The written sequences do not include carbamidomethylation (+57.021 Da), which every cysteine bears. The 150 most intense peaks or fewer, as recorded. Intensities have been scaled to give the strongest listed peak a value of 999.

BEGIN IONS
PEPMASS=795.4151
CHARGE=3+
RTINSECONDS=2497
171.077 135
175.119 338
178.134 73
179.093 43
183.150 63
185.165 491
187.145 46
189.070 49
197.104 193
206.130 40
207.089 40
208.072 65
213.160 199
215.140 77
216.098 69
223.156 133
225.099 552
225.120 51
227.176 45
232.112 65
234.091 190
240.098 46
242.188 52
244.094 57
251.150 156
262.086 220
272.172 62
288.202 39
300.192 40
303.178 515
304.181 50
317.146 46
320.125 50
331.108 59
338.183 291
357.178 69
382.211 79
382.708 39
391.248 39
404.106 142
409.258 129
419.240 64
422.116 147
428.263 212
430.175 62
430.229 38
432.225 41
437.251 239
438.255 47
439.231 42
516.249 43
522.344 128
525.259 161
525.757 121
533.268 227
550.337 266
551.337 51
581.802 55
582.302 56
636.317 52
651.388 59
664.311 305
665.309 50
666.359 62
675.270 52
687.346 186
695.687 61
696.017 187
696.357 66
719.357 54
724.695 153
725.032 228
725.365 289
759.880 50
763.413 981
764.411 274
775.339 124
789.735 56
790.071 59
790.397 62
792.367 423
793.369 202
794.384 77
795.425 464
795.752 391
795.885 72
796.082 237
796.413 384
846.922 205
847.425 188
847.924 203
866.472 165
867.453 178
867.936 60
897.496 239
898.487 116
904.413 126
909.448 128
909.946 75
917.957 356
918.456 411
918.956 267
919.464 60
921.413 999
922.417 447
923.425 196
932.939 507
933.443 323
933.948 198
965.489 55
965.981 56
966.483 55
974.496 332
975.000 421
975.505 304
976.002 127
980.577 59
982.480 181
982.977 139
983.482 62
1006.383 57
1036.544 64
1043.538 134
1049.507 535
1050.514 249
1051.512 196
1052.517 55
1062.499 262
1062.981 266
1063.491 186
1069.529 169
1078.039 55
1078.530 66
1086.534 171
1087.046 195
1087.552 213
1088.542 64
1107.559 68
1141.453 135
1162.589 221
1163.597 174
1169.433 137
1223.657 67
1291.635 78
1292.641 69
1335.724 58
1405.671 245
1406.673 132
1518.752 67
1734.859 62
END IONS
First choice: LVSHLTSQLNELKEQMTEQR (very strong, 99%)
Modified residues: none | Backbone bonds with an ion: 17 of 19 | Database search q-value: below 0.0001 | Species: Mus musculus | Observed mass: 2383.223 Da | Order not shown by the fragments: L1-V2, S7-Q8
Explained peaks: [(175.119, "y1"), (303.178, "y2"), (432.225, "y3"), (533.268, "y4"), (664.311, "y5"), (792.367, "y6"), (921.413, "y7"), (1049.507, "y8"), (525.259, "y8^2"), (1162.589, "y9"), (581.802, "y9^2"), (1291.635, "y10"), (1405.671, "y11"), (1518.752, "y12"), (759.880, "y12^2"), (917.957, "y15^2"), (974.496, "y16^2"), (695.687, "y17^3"), (1086.534, "y18^2"), (724.695, "y18^3"), (213.160, "b2"), (300.192, "b3"), (437.251, "b4"), (550.337, "b5"), (651.388, "b6"), (866.472, "b8"), (1335.724, "b12"), (516.249, "y4-NH3"), (775.339, "y6-NH3"), (909.448, "y15-NH3^2"), (965.489, "y16-H2O^2"), (1078.039, "y18-NH3^2"), (419.240, "b4-H2O"), (185.165, "a2"), (409.258, "a4"), (522.344, "a5"), (789.735, "parent-NH3^3"), (187.145, "internal LT-CO"), (197.104, "internal SH-CO"), (207.089, "internal SH-H2O"), (215.140, "internal LT"), (216.098, "internal SQ"), (223.156, "internal HL-CO"), (225.099, "internal SH"), (242.188, "internal LK"), (244.094, "internal NE"), (251.150, "internal HL"), (317.146, "internal TSQ"), (338.183, "internal SHL"), (357.178, "internal LNE"), (430.229, "internal LTSQ"), (439.231, "internal SHLT"), (304.181, "y2 M+1"), (438.255, "b4 M+1"), (525.757, "y8^2 M+1"), (551.337, "b5 M+1"), (582.302, "y9^2 M+1"), (665.309, "y5 M+1"), (725.032, "y18^3 M+1"), (725.365, "y18^3 M+2"), (790.071, "parent-NH3^3 M+1"), (793.369, "y6 M+1"), (909.946, "y15-NH3^2 M+1"), (918.456, "y15^2 M+1"), (918.956, "y15^2 M+2"), (919.464, "y15^2 M+3"), (922.417, "y7 M+1"), (923.425, "y7 M+2"), (975.000, "y16^2 M+1"), (975.505, "y16^2 M+2"), (976.002, "y16^2 M+3"), (1050.514, "y8 M+1"), (1051.512, "y8 M+2"), (1052.517, "y8 M+3"), (1163.597, "y9 M+1"), (1292.641, "y10 M+1"), (1406.673, "y11 M+1")]

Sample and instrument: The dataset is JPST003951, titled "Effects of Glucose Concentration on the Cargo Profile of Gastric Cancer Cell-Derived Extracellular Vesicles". Species sampled: Mus musculus. The study asks how glucose availability shapes the cargo of extracellular vesicles released by gastric cancer cells. GAN-KP mouse gastric cancer cells were cultured in normal glucose, high glucose or long-term high glucose (a model of chronic diabetes), and EVs from the conditioned media were profiled by proteomics and transcriptomics. Sample conditions: strain: GAN-KP gastric cancer cells; material: extracellular vesicles from conditioned medium. enzyme=trypsin. Instrument used: Q Exactive.